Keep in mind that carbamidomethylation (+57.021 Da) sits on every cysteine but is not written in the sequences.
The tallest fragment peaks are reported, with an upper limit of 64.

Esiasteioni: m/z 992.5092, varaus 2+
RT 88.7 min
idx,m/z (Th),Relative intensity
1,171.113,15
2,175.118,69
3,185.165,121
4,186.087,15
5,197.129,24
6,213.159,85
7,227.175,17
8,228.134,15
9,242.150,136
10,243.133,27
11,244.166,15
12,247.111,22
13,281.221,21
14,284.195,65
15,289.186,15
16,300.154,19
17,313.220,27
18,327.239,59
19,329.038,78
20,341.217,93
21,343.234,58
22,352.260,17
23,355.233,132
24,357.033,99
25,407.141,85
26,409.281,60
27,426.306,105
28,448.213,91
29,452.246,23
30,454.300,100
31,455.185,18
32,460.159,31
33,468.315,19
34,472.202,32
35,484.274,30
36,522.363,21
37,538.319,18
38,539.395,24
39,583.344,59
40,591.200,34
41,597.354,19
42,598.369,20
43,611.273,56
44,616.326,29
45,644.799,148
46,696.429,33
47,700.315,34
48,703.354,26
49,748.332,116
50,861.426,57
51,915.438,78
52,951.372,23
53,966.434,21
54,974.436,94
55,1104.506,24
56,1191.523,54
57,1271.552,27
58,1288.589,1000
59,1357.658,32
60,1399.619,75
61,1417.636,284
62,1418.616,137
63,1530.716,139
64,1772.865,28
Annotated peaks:
y1 +R: 175.118
y4 +SGE: 448.213
y5 +Y: 611.273
y6 +H: 748.332
y7 +I: 861.426
y10 +GGE: 1104.506
y11 +S: 1191.523
y12 +P: 1288.589
y12^2: 644.799
y13 +E: 1417.636
y14 +L: 1530.716
b2 +LV: 213.159
b3 +A: 284.195
b4 +G: 341.217
b5 +L: 454.300
b7 +LE: 696.429
y12-NH3: 1271.552
y13-H2O: 1399.619
y13-H2O^2: 700.315
a2: 185.165
a4: 313.220
a5: 426.306
internal VA: 171.113
internal LL: 227.175
internal VAG: 228.134
internal AGL: 242.150
internal LE: 243.133
internal GEI: 300.154
internal AGLL: 355.233
Best hit: LVAGLLEPSGGEIHYSGER
How sure: confident, 99%
Other contenders: none
Chemical formula: C87H138N24O29
Error: -1.2 ppm
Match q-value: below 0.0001
Protein match: Oligopeptide/dipeptide ABC transporter, ATP-binding protein (SPO3778, Q5LLY7)
Location: 75-93
Order not fixed by the main ion series: L1-V2, G10-E12, S16-E18

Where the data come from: Species listed for the study: Alteromonas macleodii and Ruegeria pomeroyi DSS-3. Sample details: strain: DSS-3; material: cells; medium: acetate. The digest was prepared with trypsin. Spectra were acquired on Orbitrap Fusion.